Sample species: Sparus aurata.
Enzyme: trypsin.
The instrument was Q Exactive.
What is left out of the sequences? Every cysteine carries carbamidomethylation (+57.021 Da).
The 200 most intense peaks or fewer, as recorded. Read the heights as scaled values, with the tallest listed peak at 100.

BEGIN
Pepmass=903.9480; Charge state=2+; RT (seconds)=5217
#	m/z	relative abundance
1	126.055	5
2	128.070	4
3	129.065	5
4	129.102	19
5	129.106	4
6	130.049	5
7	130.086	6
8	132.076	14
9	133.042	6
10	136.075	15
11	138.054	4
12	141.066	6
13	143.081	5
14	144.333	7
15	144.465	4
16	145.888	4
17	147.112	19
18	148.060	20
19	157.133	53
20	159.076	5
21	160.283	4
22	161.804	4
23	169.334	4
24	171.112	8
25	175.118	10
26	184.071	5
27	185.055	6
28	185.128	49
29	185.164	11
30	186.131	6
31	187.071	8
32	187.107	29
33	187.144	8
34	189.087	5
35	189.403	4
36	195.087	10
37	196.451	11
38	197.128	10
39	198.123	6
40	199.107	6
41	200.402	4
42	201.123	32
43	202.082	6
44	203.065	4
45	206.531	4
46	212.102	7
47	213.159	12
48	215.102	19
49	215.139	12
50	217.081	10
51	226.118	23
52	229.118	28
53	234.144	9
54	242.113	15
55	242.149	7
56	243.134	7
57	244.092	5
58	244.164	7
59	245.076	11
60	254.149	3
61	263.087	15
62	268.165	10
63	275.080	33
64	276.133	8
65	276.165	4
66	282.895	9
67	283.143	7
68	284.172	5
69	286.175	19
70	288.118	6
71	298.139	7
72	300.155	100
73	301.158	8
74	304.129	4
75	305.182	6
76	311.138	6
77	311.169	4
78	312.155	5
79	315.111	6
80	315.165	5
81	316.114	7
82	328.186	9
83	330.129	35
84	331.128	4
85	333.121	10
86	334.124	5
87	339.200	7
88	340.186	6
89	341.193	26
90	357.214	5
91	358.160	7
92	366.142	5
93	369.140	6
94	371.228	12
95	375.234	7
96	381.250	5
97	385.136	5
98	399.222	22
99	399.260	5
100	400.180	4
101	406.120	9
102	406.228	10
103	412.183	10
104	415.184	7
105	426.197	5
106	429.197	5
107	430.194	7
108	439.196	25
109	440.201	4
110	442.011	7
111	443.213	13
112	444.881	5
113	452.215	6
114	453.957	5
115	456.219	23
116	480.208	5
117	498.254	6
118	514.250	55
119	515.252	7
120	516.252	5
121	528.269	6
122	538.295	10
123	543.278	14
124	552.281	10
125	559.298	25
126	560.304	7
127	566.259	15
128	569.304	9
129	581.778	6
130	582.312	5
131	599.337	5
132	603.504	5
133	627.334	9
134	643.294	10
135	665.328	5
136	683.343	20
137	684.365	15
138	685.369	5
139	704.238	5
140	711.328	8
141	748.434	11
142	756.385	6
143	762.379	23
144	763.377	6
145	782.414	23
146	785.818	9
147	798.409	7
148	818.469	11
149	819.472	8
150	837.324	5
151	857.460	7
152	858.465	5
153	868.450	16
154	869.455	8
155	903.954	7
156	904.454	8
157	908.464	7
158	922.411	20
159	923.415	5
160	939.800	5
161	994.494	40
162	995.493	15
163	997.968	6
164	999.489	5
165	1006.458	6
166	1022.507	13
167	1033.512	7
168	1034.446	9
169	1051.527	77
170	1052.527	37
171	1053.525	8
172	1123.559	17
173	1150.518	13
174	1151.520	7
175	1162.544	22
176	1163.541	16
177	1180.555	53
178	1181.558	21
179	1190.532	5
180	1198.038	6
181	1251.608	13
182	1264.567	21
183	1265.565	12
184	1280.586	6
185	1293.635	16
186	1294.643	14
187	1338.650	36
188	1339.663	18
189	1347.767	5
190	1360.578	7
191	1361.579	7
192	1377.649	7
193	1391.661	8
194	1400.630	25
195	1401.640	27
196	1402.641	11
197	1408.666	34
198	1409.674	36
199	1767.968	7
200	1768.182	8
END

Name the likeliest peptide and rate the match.
AIDVDIEGPDVNIDGHK, probability 0.99

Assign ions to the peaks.
mz,ion
300.155,b3
514.250,b5
157.133,a2
1180.555,y11
185.128,b2
994.494,y9
1409.674,y13 13C
330.129,internal-DVD
1408.666,y13
341.193,y3
439.196,y4-NH3
456.219,y4
782.414,y7
399.222,b4
1162.544,y11-H2O
1181.558,y11 13C
683.343,y6
129.102,y1-H2O
147.112,y1
1293.635,y12
1163.541,y11-H2O 13C
995.493,y9 13C
1294.643,y12 13C
443.213,internal-IDVD
371.228,a4
552.281,y5-NH3
569.304,y5
328.186,internal-IDV
627.334,b6
301.158,b3 13C
1033.512,y10-H2O
415.184,internal-DIEG
515.252,b5 13C
358.160,internal-DIE
186.131,b2 13C
130.086,y1-NH3
581.778,y11-H2O^2+
599.337,a6
312.155,internal-PDV
284.172,y2
665.328,y6-H2O
426.197,internal-PDVN
440.201,y4-NH3 13C
400.180,internal-NIDG

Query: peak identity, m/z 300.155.
The ion b3 accounts for m/z 300.155: the first 3 residues (AID), charge 1+.

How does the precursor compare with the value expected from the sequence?
The deviation from the calculated m/z of 903.9471 is +1.0 ppm.

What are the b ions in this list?
b2, b3, b4, b5 and b6.

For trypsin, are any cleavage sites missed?
No, none.